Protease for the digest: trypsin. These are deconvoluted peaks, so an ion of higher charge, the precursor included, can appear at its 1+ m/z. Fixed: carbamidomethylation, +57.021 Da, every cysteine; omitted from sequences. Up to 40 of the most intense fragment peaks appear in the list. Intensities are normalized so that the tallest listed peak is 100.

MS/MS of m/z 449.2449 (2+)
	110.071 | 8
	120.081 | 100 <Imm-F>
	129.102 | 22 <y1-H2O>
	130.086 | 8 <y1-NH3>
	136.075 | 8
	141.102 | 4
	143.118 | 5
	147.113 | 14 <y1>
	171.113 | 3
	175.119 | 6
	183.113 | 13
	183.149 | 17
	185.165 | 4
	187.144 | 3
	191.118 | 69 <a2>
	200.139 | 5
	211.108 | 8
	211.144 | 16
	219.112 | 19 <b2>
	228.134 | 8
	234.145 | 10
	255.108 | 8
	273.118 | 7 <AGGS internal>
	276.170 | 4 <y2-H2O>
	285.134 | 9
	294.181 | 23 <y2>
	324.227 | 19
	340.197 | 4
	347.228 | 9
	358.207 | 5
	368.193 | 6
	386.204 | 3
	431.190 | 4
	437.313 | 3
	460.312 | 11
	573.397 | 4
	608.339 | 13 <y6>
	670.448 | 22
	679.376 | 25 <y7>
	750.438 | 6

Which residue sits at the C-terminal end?
Lysine [K].

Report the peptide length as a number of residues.
It contains 9 residues.

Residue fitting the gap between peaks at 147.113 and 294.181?
The separation is 147.068, consistent with phenylalanine (F) at residue mass 147.068.

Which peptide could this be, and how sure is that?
{"AFAGGSIFK": "98%"}